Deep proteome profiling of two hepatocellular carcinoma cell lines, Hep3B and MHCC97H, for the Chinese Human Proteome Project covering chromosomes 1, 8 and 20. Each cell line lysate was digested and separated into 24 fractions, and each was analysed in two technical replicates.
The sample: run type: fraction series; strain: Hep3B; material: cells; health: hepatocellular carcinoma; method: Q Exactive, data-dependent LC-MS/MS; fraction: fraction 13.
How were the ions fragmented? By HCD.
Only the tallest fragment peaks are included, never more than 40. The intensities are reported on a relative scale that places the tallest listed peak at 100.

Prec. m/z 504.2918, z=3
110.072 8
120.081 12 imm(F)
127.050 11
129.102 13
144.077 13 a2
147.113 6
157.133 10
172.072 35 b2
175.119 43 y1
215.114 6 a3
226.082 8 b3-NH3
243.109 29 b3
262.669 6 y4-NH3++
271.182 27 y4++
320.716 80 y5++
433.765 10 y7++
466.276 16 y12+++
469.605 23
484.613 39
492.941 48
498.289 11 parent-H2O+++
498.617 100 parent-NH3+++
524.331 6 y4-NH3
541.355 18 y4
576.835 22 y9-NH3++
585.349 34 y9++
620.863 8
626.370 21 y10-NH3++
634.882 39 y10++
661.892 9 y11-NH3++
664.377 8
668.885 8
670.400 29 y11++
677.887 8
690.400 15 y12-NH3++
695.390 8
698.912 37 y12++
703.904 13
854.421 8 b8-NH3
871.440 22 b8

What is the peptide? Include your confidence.
NGAVFRPEVPLRR
How sure: 99%